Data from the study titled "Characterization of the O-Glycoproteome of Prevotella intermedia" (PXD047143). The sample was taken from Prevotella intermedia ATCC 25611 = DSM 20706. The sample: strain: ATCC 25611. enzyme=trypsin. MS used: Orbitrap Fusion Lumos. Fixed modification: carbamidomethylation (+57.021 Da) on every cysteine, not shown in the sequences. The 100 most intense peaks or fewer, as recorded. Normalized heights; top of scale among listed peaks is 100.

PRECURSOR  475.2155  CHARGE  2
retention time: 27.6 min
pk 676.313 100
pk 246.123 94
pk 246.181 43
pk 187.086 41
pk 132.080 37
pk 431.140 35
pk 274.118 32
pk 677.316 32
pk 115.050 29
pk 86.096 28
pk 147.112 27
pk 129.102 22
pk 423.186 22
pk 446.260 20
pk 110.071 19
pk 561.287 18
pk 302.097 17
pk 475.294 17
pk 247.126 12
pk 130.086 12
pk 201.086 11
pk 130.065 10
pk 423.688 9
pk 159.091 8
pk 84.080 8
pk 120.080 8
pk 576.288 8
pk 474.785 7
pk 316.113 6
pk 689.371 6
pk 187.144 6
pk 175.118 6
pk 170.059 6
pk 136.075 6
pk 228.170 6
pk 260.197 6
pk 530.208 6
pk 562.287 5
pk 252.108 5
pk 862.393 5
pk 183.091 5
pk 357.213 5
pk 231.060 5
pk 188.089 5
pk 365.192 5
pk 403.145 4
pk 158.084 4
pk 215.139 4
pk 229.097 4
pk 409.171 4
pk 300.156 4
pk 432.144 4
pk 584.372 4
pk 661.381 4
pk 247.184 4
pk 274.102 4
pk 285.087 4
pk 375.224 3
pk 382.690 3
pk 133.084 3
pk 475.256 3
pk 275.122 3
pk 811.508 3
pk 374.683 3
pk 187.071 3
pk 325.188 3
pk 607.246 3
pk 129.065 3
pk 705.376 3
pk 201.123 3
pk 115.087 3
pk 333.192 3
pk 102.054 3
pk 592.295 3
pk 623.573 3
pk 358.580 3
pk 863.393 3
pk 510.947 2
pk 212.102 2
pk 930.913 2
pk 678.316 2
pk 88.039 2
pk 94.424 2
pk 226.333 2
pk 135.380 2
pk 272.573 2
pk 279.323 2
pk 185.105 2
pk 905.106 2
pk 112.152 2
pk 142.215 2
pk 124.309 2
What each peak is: 147.112 y(1) +K; 246.181 y(2) +V; 375.224 y(3) +E; 446.260 y(4) +A; 561.287 y(5) +D; 676.313 y(6) +D; 862.393 y(7) +W; 274.118 b(2) +SW; 129.102 y(1)-H2O; 130.086 y(1)-NH3; 228.170 y(2)-H2O; 357.213 y(3)-H2O; 423.186 y(7)-NH3++; 246.123 a(2); 187.071 DA internal; 201.086 AE internal; 231.060 DD internal; 300.156 AEV internal; 302.097 DDA internal; 316.113 DAE internal; 431.140 DDAE internal; 84.080 imm(K-NH3); 88.039 imm(D); 102.054 imm(E); 159.091 imm(W); 247.126 a(2) M+1; 247.184 y(2) M+1; 275.122 b(2) M+1; 423.688 y(7)-NH3++ M+1; 432.144 DDAE internal M+1; 562.287 y(5) M+1; 677.316 y(6) M+1; 678.316 y(6) M+2; 863.393 y(7) M+1
Top candidate: SWDDAEVK
Chance of being right: 99%
Chemical formula: C41H60N10O16
Error: -2.6 ppm
Matched intensity: 61%
Bond coverage: 7 of 7
Observed mass: 948.416 Da
Probable co-eluting peptide: HNLPNIIK, 2+, precursor 474.78. Ions: 252.108 b(2); 260.197 y(2); 365.192 b(3); 576.288 b(5); 584.372 y(5); 689.371 b(6)